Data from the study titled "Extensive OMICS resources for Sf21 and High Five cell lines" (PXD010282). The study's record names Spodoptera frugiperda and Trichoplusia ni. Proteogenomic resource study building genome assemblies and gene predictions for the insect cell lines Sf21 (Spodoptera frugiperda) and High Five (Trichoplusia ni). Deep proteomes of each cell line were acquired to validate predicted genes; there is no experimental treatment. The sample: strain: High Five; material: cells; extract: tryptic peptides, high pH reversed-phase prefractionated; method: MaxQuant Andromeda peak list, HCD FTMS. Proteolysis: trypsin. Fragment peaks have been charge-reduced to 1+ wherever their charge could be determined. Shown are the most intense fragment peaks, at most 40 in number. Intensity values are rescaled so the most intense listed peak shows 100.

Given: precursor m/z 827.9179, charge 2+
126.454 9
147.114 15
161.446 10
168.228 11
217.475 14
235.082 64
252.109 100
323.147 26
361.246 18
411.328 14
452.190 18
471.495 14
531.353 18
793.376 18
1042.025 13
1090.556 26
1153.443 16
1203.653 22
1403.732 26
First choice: NHAELEVTDDAVTLK
Confidence in the match: confident, 99%
Chemical formula: C70H115N19O27 | Theoretical neutral mass: 1653.8210 Da | Mass error: +0.2 ppm | Intensity explained: 78% | Bond coverage: 8 of 14 | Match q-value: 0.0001 | Order taken from the database: N1-H2, E6-V7, T8-D10, A11-V12, T13-L14
Peaks accounted for: y(1) 147.114 | b(2)-17 235.082 | b(2) 252.109 | b(3) 323.147 | y(3) 361.246 | b(4) 452.190 | y(5) 531.353 | b(7) 793.376 | y(10) 1090.556 | y(11) 1203.653 | y(13) 1403.732